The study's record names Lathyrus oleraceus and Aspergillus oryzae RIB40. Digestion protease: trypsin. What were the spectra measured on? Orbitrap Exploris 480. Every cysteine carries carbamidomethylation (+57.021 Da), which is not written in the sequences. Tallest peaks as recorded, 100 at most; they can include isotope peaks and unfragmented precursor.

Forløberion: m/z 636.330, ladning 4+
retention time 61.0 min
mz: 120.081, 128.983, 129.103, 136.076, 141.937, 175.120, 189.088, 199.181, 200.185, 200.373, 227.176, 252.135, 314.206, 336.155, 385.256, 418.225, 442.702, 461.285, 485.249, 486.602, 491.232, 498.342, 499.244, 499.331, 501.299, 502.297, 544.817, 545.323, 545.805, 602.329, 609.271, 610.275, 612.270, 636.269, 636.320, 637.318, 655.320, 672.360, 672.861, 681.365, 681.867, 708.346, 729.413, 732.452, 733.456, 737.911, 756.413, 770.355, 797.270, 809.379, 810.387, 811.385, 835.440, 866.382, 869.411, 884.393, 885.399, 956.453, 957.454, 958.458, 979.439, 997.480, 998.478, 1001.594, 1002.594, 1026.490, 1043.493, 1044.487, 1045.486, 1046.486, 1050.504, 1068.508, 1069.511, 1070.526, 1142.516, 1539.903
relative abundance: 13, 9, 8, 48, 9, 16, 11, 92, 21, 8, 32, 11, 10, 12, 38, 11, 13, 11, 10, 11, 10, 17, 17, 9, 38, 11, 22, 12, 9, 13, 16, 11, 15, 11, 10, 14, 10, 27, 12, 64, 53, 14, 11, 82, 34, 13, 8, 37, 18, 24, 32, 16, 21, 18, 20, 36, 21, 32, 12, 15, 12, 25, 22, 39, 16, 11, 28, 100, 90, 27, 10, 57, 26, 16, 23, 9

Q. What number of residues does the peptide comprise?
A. 24 residues in total.

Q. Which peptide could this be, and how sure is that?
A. EFLDHGANLAIGTDSPTAPHLPLR 0.99

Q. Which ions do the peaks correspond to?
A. 120.081 (Imm-F), 175.120 (y1), 385.256 (y3), 442.702 (b8++), 498.342 (y4), 499.244 (b9++), 501.299 (y9++), 544.817 (y10++), 545.323 (y10++ iso1), 602.329 (y11++), 672.360 (y13-H2O++), 672.861 (y13-H2O++ iso1), 681.365 (y13++), 681.867 (y13++ iso1), 732.452 (y6), 733.456 (y6 iso1), 737.911 (y14++), 770.355 (b7), 866.382 (b8-H2O), 884.393 (b8), 885.399 (b8 iso1), 997.480 (b9), 998.478 (b9 iso1), 1001.594 (y9), 1002.594 (y9 iso1), 1050.504 (b10-H2O), 1068.508 (b10), 1069.511 (b10 iso1)
Probable second peptide in the scan: LISFTVTDSMR [z=2] - 227.176 (b2), 314.206 (b3), 609.271 (y5), 956.453 (y8), 1043.493 (y9)